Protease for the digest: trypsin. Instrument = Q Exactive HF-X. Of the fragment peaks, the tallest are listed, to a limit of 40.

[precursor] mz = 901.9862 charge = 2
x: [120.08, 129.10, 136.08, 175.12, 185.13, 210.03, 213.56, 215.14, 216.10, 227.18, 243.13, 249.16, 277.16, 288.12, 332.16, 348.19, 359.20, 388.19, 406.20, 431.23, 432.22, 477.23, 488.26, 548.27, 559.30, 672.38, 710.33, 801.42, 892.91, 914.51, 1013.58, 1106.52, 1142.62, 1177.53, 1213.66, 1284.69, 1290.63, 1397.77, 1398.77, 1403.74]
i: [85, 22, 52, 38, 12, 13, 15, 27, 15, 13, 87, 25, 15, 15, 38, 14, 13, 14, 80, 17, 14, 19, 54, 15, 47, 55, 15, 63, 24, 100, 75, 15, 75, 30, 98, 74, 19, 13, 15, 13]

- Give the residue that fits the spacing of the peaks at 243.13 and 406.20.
  The two peaks differ by 163.07; this matches tyrosine (Y), residue mass 163.06.

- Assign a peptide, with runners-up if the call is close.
  - LEYLAAEVLELAGNAAR: 0.99

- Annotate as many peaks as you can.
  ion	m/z
Y immonium	136.08
y1	175.12
int. LA	185.13
a2	215.14
b2	243.13
int. YL-CO	249.16
int. YL	277.16
int. YLA	348.19
b3-H2O	388.19
b3	406.20
y4	431.23
int. EYLA	477.23
y5	488.26
y6	559.30
y7	672.38
y8	801.42
y9	914.51
y10	1013.58
y11	1142.62
y12	1213.66
y13	1284.69
y14	1397.77
y14 isotope	1398.77

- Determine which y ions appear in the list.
  y1, y4, y5, y6, y7, y8, y9, y10, y11, y12, y13 and y14.

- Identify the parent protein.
  Histone H2A (DPMN_174192, A0A9D4E6N5, Dreissena polymorpha), residues 55 to 71; it is shared, with other genes numbering 3.

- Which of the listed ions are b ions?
  b2 and b3.